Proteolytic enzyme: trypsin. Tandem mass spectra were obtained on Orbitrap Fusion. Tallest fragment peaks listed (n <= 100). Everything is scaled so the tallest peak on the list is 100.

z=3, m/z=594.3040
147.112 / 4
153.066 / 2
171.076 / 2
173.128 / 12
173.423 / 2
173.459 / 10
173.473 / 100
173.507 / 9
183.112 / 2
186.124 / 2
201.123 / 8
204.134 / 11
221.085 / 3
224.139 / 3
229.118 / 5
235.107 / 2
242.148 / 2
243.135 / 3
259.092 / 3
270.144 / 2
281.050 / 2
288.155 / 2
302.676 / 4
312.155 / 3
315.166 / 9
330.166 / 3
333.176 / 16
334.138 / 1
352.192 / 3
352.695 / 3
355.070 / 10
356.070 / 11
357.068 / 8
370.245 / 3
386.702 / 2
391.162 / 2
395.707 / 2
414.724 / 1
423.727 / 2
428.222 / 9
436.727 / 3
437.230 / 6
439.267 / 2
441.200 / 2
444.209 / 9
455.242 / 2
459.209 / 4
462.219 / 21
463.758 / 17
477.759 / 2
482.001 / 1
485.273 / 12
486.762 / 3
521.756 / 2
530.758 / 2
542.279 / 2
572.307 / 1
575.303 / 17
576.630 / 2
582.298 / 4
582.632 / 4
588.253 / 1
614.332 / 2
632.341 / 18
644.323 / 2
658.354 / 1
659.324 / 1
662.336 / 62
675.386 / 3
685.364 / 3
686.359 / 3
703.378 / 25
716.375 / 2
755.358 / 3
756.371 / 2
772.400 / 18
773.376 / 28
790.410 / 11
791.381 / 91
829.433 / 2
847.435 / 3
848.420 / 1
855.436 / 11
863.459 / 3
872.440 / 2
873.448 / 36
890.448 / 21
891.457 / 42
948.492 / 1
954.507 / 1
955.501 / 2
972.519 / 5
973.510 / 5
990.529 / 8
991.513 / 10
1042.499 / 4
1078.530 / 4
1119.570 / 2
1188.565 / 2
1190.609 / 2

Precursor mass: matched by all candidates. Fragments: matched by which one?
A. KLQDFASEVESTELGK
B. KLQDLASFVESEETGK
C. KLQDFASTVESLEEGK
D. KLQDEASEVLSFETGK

C (KLQDFASTVESLEEGK). Matched b and y ions: 11 for A, 4 for B, 20 for C and 6 for D.

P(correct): 0.99
Peak identities:
147.112,y1
173.128,internal-TV-CO
183.112,internal-TV-H2O
186.124,y2-H2O
201.123,internal-TV
204.134,y2
229.118,internal-VE
242.148,internal-LQ
243.135,internal-LE
259.092,internal-EE
288.155,y5^2+
312.155,internal-TVE-H2O
315.166,y3-H2O
330.166,internal-TVE
333.176,y3
334.138,internal-DFA
352.192,b6^2+
370.245,b3
386.702,b7-H2O^2+
391.162,internal-QDF
395.707,b7^2+
436.727,y8-H2O^2+
437.230,b8-H2O^2+
444.209,y4-H2O
459.209,internal-ESLE
462.219,y4
485.273,b4
486.762,b9-H2O^2+
530.758,y10-H2O^2+
575.303,y5
614.332,b5-H2O
632.341,b5
644.323,y6-H2O
662.336,y6
675.386,a6
685.364,b6-H2O
703.378,b6
772.400,b7-H2O
773.376,b7-NH3
790.410,b7
791.381,y7
863.459,a8
872.440,y8-H2O
873.448,b8-H2O
890.448,y8
891.457,b8
972.519,b9-H2O
973.510,b9-NH3
990.529,b9
1078.530,y10
1119.570,b10